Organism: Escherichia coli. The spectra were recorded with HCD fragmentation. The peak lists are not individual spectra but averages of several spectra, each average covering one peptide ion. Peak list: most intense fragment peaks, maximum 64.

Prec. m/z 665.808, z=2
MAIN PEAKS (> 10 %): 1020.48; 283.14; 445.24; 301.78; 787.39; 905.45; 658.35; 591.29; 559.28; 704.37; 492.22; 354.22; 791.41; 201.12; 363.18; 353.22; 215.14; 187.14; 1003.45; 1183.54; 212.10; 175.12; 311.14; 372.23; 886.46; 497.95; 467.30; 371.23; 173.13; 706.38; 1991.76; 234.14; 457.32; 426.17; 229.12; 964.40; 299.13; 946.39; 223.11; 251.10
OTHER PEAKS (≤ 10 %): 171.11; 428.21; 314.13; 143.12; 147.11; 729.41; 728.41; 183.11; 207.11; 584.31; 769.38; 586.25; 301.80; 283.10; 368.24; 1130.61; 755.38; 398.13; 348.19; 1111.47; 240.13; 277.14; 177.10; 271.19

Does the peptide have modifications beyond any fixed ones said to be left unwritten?
None.

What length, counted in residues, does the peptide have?
Number of residues: 11.

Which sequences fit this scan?
* FYDNSLVEGMR [very strong, 99%]

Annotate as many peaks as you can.
175.12 -> y1; 363.18 -> y3; 492.22 -> y4; 591.29 -> y5; 704.37 -> y6; 791.41 -> y7; 905.45 -> y8; 1020.48 -> y9; 1183.54 -> y10; 311.14 -> b2; 426.17 -> b3; 1003.45 -> y9-NH3; 283.14 -> a2